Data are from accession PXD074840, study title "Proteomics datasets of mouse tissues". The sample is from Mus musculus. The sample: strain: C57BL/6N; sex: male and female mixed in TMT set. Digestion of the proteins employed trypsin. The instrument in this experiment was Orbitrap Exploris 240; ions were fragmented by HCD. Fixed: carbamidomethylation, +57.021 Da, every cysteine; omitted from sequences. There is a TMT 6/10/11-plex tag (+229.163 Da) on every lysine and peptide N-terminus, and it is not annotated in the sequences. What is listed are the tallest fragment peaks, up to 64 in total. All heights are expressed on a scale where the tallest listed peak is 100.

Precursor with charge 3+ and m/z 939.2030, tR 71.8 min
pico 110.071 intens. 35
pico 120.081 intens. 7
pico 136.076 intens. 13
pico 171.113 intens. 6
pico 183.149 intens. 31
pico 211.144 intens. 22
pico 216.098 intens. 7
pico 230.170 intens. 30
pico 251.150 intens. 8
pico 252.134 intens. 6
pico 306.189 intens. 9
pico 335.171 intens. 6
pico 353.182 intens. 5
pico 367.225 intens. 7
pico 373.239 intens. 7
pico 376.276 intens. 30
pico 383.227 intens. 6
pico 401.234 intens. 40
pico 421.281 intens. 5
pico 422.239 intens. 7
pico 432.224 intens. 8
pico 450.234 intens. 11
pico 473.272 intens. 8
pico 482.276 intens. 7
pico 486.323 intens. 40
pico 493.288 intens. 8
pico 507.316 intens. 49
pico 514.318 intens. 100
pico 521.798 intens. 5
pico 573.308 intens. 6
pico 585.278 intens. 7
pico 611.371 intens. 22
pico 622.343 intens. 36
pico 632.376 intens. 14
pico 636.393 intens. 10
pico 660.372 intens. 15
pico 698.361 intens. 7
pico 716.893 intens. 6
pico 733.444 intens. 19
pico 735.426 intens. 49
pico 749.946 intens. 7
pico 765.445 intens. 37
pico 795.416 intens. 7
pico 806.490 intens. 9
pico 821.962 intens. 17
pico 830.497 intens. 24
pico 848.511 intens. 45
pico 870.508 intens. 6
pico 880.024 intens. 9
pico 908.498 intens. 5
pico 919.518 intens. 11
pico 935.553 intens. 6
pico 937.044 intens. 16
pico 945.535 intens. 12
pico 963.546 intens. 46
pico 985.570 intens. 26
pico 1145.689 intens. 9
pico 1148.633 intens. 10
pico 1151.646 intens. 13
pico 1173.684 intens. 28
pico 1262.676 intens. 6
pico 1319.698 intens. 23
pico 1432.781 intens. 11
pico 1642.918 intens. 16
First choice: GNLPPGPTPLPIIGNYHLIDMK
Confidence in the match: 99%
Chemical formula: C125[13C]8H213N29[15N]2O33S; Stretches of unproven order: G1-N2, P5-G6, P7-T8, P9-L10, P11-I12
Peak labels:
pico 110.071 intens. 35 <imm. H>
pico 120.081 intens. 7 <none>
pico 136.076 intens. 13 <imm. Y>
pico 171.113 intens. 6 <int(IG)>
pico 183.149 intens. 31 <int(LP-CO)>
pico 211.144 intens. 22 <int(LP)>
pico 216.098 intens. 7 <none>
pico 230.170 intens. 30 <tag ion>
pico 251.150 intens. 8 <int(HL)>
pico 252.134 intens. 6 <int(PPG)>
pico 306.189 intens. 9 <none>
pico 335.171 intens. 6 <none>
pico 353.182 intens. 5 <int(PGPT)>
pico 367.225 intens. 7 <none>
pico 373.239 intens. 7 <a2>
pico 376.276 intens. 30 <y1>
pico 383.227 intens. 6 <b2-H2O>
pico 401.234 intens. 40 <b2>
pico 421.281 intens. 5 <int(PLPI)>
pico 422.239 intens. 7 <int(NLPP)>
pico 432.224 intens. 8 <none>
pico 450.234 intens. 11 <int(PPGPT)>
pico 473.272 intens. 8 <none>
pico 482.276 intens. 7 <none>
pico 486.323 intens. 40 <a3>
pico 493.288 intens. 8 <y6(2+)>
pico 507.316 intens. 49 <y2>
pico 514.318 intens. 100 <b3>
pico 521.798 intens. 5 <none>
pico 573.308 intens. 6 <none>
pico 585.278 intens. 7 <none>
pico 611.371 intens. 22 <b4>
pico 622.343 intens. 36 <y3>
pico 632.376 intens. 14 <none>
pico 636.393 intens. 10 <none>
pico 660.372 intens. 15 <none>
pico 698.361 intens. 7 <none>
pico 716.893 intens. 6 <y10(2+)>
pico 733.444 intens. 19 <none>
pico 735.426 intens. 49 <y4>
pico 749.946 intens. 7 <none>
pico 765.445 intens. 37 <b6>
pico 795.416 intens. 7 <none>
pico 806.490 intens. 9 <none>
pico 821.962 intens. 17 <y12(2+)>
pico 830.497 intens. 24 <y5-H2O>
pico 848.511 intens. 45 <y5>
pico 870.508 intens. 6 <none>
pico 880.024 intens. 9 <none>
pico 908.498 intens. 5 <none>
pico 919.518 intens. 11 <none>
pico 935.553 intens. 6 <a8>
pico 937.044 intens. 16 <none>
pico 945.535 intens. 12 <b8-H2O>
pico 963.546 intens. 46 <b8>
pico 985.570 intens. 26 <y6>
pico 1145.689 intens. 9 <a10>
pico 1148.633 intens. 10 <y7>
pico 1151.646 intens. 13 <y19(2+)>
pico 1173.684 intens. 28 <b10>
pico 1262.676 intens. 6 <y8>
pico 1319.698 intens. 23 <y9>
pico 1432.781 intens. 11 <y10>
pico 1642.918 intens. 16 <y12>